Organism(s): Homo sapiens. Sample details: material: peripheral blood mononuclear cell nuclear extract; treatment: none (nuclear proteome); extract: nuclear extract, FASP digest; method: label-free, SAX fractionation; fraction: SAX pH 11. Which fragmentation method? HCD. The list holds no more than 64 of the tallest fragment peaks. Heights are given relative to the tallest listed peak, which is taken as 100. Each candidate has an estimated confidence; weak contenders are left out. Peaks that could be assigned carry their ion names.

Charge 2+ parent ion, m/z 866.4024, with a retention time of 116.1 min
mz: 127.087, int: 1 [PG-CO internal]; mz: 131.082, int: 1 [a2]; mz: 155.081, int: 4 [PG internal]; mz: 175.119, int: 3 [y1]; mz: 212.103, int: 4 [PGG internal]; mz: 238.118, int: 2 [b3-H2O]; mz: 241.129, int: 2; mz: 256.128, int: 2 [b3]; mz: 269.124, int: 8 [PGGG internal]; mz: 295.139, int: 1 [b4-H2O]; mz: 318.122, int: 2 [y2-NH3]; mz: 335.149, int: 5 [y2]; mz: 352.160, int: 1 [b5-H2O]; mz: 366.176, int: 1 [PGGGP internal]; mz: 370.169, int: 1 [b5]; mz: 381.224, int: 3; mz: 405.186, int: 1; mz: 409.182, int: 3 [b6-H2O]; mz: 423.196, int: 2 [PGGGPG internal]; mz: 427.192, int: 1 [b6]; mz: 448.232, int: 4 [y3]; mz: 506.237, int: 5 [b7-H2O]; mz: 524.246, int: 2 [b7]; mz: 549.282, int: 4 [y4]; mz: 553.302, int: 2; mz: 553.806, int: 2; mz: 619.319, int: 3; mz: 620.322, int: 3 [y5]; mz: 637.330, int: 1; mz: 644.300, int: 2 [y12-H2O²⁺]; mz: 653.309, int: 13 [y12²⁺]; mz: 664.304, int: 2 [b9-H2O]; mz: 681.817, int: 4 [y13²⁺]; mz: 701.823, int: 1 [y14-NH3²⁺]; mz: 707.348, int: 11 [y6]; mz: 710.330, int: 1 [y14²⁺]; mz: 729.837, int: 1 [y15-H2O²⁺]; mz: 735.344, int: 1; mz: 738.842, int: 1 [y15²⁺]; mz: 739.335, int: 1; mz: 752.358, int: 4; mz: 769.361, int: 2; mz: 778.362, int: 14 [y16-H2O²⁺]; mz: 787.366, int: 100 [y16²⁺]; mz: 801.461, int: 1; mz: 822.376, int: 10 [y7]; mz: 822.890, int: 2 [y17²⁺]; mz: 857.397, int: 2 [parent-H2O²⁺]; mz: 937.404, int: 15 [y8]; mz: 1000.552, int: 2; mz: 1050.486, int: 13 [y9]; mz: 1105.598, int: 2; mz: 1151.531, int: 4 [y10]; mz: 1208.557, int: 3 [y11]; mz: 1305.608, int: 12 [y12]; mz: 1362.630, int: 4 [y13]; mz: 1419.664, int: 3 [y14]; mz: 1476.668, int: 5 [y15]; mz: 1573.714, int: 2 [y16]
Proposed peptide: SAPGGGPGTLDDSATIC[+57.0215]R
Conf.: very strong
Mass error: +0.5 ppm; Matched intensity: 91%; From protein: Transcription intermediary factor 1-beta (TRIM28, Q13263); Species: Homo sapiens; Neutral mass: 1730.790 Da